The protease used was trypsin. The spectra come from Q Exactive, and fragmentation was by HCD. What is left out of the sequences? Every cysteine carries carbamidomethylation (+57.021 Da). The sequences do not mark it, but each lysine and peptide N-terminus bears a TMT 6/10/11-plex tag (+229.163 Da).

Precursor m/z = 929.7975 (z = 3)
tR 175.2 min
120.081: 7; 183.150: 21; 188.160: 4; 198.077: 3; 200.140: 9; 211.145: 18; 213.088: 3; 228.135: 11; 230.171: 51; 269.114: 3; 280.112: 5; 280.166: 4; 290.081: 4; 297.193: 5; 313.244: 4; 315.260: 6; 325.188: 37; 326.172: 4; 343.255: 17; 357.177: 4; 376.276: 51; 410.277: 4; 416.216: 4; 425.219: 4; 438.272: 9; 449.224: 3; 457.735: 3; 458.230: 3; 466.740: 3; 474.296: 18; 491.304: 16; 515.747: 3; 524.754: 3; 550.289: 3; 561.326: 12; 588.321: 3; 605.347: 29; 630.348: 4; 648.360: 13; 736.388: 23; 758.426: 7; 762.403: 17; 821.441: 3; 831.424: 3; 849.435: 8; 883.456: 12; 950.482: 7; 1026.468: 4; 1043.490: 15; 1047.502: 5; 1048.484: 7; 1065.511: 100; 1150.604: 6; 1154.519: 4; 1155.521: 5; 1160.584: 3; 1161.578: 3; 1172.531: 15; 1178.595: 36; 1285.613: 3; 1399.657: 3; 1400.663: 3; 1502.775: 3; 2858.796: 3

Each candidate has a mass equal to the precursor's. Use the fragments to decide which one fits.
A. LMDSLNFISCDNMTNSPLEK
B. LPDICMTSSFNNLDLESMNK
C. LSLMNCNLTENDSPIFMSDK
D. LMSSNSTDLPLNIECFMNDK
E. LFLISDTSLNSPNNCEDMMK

Answer: D
b and y ions matched: 3 for A, 2 for B, 3 for C, 19 for D and 2 for E.

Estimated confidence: 99%
Assignments: y1 at 376.276 | y2 at 491.304 | y3 at 605.347 | y4 at 736.388 | y5 at 883.456 | y6 at 1043.490 | y7 at 1172.531 | y8 at 1285.613 | y9 at 1399.657 | b1 at 343.255 | b2 at 474.296 | b3 at 561.326 | b4 at 648.360 | b5 at 762.403 | b6 at 849.435 | b7 at 950.482 | b8 at 1065.511 | b9 at 1178.595 | b12 at 1502.775 | y3-NH3 at 588.321 | y6-NH3 at 1026.468 | y7-H2O at 1154.519 | b4-H2O at 630.348 | b6-H2O at 831.424 | b8-H2O at 1047.502 | b8-NH3 at 1048.484 | b9-H2O at 1160.584 | b9-NH3 at 1161.578 | a1 at 315.260 | a6 at 821.441 | a9 at 1150.604 | int(LP-CO) at 183.150 | int(LN-CO) at 200.140 | int(LP) at 211.145 | int(LN) at 228.135 | int(EC) at 290.081 | int(PLN) at 325.188 | int(DLP) at 326.172 | int(NIE) at 357.177 | int(LPLN) at 438.272 | immonium F at 120.081 | whole tag at 230.171 | y7-H2O iso1 at 1155.521 | y9 iso1 at 1400.663